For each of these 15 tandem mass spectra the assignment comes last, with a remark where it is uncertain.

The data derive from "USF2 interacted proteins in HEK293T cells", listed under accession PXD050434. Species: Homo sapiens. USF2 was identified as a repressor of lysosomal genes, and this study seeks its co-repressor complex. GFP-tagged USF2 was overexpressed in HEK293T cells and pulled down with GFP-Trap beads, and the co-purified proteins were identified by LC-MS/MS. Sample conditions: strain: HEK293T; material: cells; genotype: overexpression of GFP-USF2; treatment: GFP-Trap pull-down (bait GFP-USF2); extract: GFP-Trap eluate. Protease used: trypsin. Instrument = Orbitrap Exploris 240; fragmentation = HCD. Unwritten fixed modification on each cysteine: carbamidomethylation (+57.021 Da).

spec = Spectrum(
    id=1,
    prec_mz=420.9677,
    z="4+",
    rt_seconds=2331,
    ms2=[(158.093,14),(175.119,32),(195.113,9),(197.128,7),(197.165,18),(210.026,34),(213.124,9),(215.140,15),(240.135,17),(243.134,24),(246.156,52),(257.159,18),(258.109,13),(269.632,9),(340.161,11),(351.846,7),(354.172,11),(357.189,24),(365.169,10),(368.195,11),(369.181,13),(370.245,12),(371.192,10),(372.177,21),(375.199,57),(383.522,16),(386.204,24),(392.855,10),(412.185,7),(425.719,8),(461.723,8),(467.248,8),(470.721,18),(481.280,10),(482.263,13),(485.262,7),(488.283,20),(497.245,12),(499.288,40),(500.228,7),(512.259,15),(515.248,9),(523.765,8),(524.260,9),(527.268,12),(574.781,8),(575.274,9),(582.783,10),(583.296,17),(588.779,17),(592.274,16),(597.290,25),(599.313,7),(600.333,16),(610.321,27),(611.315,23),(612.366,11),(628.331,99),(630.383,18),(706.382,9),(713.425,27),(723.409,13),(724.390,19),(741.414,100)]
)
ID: KQELELVVSELEAR plus a calcium ion in place of two protons (+37.947 Da), site not determined
ID confidence: fairly confident
Fragment matches:
158.093,y1-17
175.119,y1
215.140,internal EL-28
240.135,b2-17
243.134,internal EL
246.156,y2
257.159,b2
258.109,internal QE
357.189,y3-18
368.195,b3-18
369.181,b3-17
371.192,internal QEL
372.177,internal ELE
375.199,y3
386.204,b3
412.185,y7-18^2
461.723,y8-18^2
470.721,y8^2
481.280,b4-18
482.263,b4-17
485.262,internal ELEL
488.283,y4
499.288,b4
527.268,y9^2
582.783,y10-18^2
588.779,b10-17^2
597.290,b10^2
600.333,a5
610.321,b5-18
628.331,b5
723.409,b6-18
724.390,b6-17
741.414,b6

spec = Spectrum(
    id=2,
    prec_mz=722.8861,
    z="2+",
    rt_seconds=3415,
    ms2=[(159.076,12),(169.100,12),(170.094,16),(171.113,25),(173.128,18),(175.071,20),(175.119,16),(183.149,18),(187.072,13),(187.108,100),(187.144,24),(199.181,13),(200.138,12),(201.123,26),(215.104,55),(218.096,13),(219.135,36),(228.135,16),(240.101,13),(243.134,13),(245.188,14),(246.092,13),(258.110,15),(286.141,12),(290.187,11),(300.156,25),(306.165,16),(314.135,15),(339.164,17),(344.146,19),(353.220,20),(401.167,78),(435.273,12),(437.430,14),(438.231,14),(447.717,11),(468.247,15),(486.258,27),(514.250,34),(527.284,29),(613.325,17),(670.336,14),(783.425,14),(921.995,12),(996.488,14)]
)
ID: DVEGIVGLEQVSSL
ID confidence: fairly confident
Formula: C62H105N15O24
Calculated mass: 1443.7457 Da
Fragment matches:
159.076,internal EG-28
171.113,internal GI
175.071,internal SS
187.072,internal EG
187.108,a2
200.138,internal QV-28
201.123,y2-18
215.104,b2
219.135,y2
228.135,internal QV
243.134,internal LE
258.110,internal EQ
286.141,internal VEG
300.156,internal EGI
306.165,y3
344.146,b3
401.167,b4
486.258,a5
514.250,b5
613.325,b6
670.336,b7
783.425,b8

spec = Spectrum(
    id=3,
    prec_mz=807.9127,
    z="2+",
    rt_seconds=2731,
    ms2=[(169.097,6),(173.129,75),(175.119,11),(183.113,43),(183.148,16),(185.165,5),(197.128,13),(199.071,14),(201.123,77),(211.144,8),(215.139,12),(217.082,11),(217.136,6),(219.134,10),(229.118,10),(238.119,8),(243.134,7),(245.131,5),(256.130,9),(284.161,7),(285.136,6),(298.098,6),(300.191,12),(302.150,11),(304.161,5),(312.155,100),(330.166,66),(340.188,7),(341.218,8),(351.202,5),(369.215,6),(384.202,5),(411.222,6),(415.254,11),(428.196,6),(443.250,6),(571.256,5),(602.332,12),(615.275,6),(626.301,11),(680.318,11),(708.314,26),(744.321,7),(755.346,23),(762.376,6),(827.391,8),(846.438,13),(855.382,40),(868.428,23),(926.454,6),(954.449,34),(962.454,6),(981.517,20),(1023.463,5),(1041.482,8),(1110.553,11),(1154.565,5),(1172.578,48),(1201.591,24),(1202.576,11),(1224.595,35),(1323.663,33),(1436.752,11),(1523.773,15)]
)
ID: LSEIPIEACHFVSL
ID confidence: fairly confident
Formula: C73H115N17O22S
Calculated mass: 1613.8123 Da
Fragment matches:
173.129,a2
183.113,b2-18
183.148,internal IP-28
199.071,internal SE-18
201.123,b2
211.144,internal IP
215.139,internal EI-28
217.082,internal SE
219.134,y2
243.134,internal EI
285.136,internal HF
298.098,internal CH
300.191,y3-18
312.155,b3-18
330.166,b3
340.188,internal EIP
384.202,internal HFV
411.222,internal PIEA
415.254,a4
443.250,b4
571.256,internal PIEAC
602.332,y5
708.314,internal PIEACH
1154.565,y10-18
1172.578,y10

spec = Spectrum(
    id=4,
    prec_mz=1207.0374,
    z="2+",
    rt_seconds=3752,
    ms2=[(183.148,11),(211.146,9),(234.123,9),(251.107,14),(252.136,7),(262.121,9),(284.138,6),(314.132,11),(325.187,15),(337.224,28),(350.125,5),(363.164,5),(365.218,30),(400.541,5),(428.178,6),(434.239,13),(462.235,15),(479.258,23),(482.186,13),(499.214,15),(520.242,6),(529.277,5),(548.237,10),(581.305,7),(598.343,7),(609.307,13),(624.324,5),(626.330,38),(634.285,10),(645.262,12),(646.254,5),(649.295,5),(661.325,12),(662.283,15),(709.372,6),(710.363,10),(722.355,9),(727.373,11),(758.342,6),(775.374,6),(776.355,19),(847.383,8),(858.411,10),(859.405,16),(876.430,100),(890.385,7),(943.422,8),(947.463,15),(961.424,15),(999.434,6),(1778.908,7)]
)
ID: NPTDAYLDAMMNEAPGPINFTM
ID confidence: fairly confident
Formula: C104H157N25O35S3
Calculated mass: 2412.0436 Da
Fragment matches:
183.148,internal PI-28
211.146,internal PI
234.123,internal NF-28
251.107,y2
252.136,internal PGP
262.121,internal NF
314.132,internal PTD
325.187,internal PIN
363.164,internal NFT
365.218,internal PGPI
428.178,b4
479.258,internal PGPIN
482.186,b5-17
499.214,b5
548.237,internal PTDAY
626.330,internal PGPINF
634.285,a6
645.262,b6-17
662.283,b6
722.355,y6
758.342,b7-17
775.374,b7
858.411,y8-18
859.405,y8-17
876.430,y8
890.385,b8
943.422,b9-18
947.463,y9
961.424,b9

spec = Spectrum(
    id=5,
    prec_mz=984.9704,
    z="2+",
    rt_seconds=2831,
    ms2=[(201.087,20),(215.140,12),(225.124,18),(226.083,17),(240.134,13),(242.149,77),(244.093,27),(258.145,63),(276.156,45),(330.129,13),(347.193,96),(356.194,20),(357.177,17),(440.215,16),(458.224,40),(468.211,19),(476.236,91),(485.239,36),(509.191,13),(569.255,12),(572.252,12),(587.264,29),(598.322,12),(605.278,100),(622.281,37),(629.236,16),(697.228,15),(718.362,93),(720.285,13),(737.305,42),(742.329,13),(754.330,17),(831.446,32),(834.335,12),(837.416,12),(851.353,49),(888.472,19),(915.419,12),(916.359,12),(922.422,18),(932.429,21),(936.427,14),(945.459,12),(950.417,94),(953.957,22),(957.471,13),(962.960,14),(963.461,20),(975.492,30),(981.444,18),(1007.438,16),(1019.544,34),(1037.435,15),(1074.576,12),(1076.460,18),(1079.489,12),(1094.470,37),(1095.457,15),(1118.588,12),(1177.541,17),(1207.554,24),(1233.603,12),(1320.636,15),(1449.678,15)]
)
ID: LQNELDNVSTLLEEAEK with an aluminium ion in place of three protons (+23.958 Da) (unlocalised)
ID confidence: fairly confident
Fragment matches:
201.087,internal EA
215.140,internal TL
225.124,b2-17
242.149,b2
258.145,y2-18
276.156,y2
330.129,internal EEA
347.193,y3
356.194,b3
458.224,y4-18
476.236,y4
509.191,b4
587.264,y5-18
605.278,y5
622.281,b5
718.362,y6
720.285,b6-17
737.305,b6
831.446,y7
851.353,b7
922.422,a8
950.417,b8
1037.435,b9
1118.588,y10

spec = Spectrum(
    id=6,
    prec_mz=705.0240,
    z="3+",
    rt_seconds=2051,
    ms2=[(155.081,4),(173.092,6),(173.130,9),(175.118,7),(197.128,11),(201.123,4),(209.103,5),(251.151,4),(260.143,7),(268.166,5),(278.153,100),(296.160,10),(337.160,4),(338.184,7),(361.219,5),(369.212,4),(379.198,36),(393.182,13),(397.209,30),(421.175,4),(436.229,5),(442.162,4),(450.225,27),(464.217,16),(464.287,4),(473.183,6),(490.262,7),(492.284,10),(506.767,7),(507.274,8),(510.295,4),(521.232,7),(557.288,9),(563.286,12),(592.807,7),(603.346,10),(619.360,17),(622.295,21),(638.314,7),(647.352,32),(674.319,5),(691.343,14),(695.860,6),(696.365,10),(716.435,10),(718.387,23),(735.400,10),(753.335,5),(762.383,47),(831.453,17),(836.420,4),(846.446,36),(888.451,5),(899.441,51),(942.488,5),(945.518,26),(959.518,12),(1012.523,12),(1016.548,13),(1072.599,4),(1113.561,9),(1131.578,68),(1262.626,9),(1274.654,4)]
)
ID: SIHNSGDKSDIQDLLESVR
ID confidence: fairly confident
Formula: C87H145N27O34
Calculated mass: 2112.0447 Da
Fragment matches:
173.130,a2
175.118,y1
201.123,b2
338.184,b3
361.219,y3
490.262,y4
521.232,b10^2
603.346,y5
638.314,y17^3
716.435,y6
831.453,y7
888.451,y16^2
942.488,y8-17
959.518,y8
1072.599,y9
1274.654,y11

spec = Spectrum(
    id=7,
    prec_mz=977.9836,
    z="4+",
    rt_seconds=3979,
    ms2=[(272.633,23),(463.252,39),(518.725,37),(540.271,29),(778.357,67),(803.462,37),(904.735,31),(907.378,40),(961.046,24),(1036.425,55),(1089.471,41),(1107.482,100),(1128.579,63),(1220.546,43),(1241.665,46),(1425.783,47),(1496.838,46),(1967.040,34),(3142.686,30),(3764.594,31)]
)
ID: VSLDPELEEALTSASDTELCDLAAILGMHNLITNTK with an aluminium ion in place of three protons (+23.958 Da) (unlocalised)
ID confidence: tentative
Fragment matches:
463.252,y4
778.357,b7
803.462,y7
1036.425,b9
1089.471,b10-18
1107.482,b10
1128.579,y10
1220.546,b11
1241.665,y11
1425.783,y13
1496.838,y14

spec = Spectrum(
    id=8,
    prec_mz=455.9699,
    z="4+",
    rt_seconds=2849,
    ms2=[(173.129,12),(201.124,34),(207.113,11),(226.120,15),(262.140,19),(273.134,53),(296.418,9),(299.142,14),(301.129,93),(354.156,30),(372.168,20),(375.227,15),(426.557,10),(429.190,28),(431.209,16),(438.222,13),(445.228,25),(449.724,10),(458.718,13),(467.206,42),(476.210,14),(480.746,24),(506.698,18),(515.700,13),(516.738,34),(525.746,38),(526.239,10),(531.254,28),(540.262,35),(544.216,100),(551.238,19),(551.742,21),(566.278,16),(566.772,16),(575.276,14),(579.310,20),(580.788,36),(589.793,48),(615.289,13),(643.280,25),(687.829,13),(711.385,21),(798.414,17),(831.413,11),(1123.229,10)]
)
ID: unidentified

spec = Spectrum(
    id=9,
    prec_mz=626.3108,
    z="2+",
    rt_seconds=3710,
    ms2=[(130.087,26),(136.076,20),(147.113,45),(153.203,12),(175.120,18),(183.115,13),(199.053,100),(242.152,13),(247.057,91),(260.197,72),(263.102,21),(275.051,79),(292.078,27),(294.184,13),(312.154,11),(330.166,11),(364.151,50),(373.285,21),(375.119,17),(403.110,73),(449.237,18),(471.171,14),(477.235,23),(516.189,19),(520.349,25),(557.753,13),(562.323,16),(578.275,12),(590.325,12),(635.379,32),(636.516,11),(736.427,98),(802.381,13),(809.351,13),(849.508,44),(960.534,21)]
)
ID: CMQ[-17.0265]LTDFILK
ID confidence: leaning
Fragment matches:
130.087,y1-17
147.113,y1
260.197,y2
263.102,internal DF
292.078,b2
312.154,internal LTD-18
330.166,internal LTD
364.151,internal TDF
373.285,y3
375.119,a3
403.110,b3
477.235,internal LTDF
516.189,b4
520.349,y4
635.379,y5
736.427,y6
849.508,y7
960.534,y8

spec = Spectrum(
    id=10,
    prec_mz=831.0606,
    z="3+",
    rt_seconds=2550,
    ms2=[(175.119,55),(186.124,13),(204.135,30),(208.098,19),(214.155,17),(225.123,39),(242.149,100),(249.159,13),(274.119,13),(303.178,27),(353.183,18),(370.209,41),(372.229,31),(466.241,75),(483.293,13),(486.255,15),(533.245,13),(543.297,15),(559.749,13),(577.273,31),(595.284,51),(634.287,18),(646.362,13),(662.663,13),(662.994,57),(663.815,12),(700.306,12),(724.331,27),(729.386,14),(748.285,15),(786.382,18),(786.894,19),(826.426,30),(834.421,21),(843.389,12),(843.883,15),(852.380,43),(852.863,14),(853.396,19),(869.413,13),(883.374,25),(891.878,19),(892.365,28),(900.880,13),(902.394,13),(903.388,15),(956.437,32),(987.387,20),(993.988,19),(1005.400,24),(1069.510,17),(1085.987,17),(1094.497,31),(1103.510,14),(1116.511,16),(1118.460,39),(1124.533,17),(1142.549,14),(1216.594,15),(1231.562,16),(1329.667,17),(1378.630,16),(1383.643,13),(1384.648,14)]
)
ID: LQQLFNHTMFILEQEEYQR and an aluminium ion in place of three protons (+23.958 Da), position not fixed by the fragments
ID confidence: fairly confident
Fragment matches:
175.119,y1
214.155,a2
225.123,b2-17
242.149,b2
303.178,y2
353.183,b3-17
370.209,b3
466.241,y3
483.293,b4
559.749,y8^2
577.273,y4-18
595.284,y4
724.331,y5
852.380,y6
987.387,y7-18
1005.400,y7
1085.987,b17-18^2
1116.511,y17-18^2
1118.460,y8
1231.562,y9
1378.630,y10

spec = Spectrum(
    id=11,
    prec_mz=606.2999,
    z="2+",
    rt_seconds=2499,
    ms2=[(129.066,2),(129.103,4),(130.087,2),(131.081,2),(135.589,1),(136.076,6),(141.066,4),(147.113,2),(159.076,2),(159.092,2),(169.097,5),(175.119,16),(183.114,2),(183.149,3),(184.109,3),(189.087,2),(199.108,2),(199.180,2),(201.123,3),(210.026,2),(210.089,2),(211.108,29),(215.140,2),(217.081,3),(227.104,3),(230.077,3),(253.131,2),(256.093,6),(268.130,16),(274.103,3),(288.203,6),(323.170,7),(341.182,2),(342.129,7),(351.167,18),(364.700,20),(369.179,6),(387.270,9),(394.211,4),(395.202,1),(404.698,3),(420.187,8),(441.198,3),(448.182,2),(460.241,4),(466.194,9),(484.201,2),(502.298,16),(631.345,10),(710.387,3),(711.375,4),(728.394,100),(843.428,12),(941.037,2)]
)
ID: LN[-17.0265]GTDPEDVIR
ID confidence: leaning
Fragment matches:
131.081,internal GT-28
141.066,internal GT-18
159.076,internal GT
175.119,y1
183.114,a2
189.087,internal TD-28
199.108,internal PE-28
211.108,b2
217.081,internal TD
227.104,internal PE
256.093,internal N[-17.0265]GT
268.130,b3
274.103,internal GTD
288.203,y2
341.182,a4
342.129,internal DPE
351.167,b4-18
364.700,y6^2
369.179,b4
387.270,y3
441.198,internal PEDV
466.194,b5-18
484.201,b5
502.298,y4
631.345,y5
710.387,y6-18
711.375,y6-17
728.394,y6
843.428,y7

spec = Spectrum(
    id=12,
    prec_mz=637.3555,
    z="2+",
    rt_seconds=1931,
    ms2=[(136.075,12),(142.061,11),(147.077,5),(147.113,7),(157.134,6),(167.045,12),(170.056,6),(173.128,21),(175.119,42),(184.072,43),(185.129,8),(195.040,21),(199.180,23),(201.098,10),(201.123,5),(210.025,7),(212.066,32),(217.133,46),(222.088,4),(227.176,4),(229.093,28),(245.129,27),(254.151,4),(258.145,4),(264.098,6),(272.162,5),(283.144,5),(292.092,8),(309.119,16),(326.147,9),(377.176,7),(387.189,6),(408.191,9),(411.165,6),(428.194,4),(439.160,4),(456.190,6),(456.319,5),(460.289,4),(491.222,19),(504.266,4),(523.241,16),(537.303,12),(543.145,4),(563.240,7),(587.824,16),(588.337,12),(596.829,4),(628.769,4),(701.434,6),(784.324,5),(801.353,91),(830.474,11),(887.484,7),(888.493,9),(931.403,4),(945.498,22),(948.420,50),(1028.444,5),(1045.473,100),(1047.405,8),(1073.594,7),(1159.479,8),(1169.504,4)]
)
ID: SLKDELQTALR
ID confidence: confident
Formula: C54H96N16O19
Calculated mass: 1272.7038 Da
Fragment matches:
173.128,a2
175.119,y1
201.123,b2
460.289,y4
537.303,y9^2
588.337,y5
701.434,y6
830.474,y7
945.498,y8
1073.594,y9

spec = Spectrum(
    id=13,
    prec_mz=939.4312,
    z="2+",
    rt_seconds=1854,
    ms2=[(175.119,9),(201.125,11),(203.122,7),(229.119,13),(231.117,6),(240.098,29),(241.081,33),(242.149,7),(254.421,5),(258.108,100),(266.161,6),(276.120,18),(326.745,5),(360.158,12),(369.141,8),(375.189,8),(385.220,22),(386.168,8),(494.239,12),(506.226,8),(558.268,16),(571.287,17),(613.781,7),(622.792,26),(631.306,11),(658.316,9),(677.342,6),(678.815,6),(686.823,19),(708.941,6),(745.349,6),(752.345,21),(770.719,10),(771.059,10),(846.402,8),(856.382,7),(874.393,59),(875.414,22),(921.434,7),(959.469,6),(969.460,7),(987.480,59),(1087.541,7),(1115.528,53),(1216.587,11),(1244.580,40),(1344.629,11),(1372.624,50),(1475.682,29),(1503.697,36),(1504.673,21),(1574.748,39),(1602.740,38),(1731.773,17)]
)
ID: RLDGESSELQEQMVEQ
ID confidence: confident
Formula: C75H124N22O32S
Calculated mass: 1876.8473 Da
Fragment matches:
201.125,internal LD-28
203.122,internal MV-28
229.119,internal LD
231.117,internal MV
242.149,internal LQ
258.108,y2-18
276.120,y2
360.158,internal MVE
375.189,y3
385.220,b3
386.168,internal QEQ
494.239,b9^2
506.226,y4
558.268,b10^2
571.287,b5
613.781,b11-18^2
622.792,b11^2
658.316,b6
686.823,b12^2
745.349,b7
752.345,b13^2
846.402,a8
856.382,b8-18
874.393,b8
969.460,b9-18
987.480,b9
1087.541,a10
1115.528,b10
1216.587,a11
1244.580,b11
1372.624,b12
1475.682,a13
1503.697,b13
1574.748,a14
1602.740,b14
1731.773,b15

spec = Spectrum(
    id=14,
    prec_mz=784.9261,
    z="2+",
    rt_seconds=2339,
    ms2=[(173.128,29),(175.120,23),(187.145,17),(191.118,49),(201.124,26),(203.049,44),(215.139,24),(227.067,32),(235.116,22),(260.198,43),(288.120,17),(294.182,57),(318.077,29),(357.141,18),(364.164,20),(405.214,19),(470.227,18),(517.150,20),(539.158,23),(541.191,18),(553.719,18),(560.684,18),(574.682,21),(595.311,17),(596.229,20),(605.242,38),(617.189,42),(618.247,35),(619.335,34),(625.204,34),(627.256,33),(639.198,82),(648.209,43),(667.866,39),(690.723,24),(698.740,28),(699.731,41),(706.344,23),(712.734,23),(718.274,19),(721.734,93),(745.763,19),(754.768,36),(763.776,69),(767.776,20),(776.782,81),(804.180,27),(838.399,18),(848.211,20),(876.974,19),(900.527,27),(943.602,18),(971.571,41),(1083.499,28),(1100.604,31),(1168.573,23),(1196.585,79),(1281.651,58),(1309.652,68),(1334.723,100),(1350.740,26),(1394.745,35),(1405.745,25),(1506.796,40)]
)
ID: AFDEYGRPFLIIK
ID confidence: doubtful
Fragment matches:
191.118,a2
260.198,y2
943.602,y8
1083.499,b9
1196.585,b10
1309.652,b11
1350.740,y11

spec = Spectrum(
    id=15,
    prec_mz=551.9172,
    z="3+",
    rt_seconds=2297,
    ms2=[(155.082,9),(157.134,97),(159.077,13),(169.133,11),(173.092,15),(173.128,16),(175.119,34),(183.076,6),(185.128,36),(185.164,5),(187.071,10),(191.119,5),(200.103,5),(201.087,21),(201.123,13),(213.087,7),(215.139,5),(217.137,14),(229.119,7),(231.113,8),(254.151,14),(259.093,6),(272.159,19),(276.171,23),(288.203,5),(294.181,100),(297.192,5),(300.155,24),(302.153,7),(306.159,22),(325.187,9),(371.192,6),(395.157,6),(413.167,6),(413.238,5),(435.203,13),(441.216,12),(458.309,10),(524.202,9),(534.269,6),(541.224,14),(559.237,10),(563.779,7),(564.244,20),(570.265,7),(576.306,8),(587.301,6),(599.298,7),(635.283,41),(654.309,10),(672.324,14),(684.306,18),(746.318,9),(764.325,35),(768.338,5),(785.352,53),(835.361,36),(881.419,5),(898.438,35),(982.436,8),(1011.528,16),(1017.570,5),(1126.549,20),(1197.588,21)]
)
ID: QAETELFAEAEEMR
ID confidence: confident
Formula: C69H108N18O27S
Calculated mass: 1652.7352 Da
Fragment matches:
175.119,y1
183.076,b2-17
200.103,b2
306.159,y2
413.167,b4-17
435.203,y3
541.224,b5-18
559.237,b5
564.244,y4
635.283,y5
654.309,b6-18
672.324,b6
746.318,y6-18
764.325,y6
835.361,y7
982.436,y8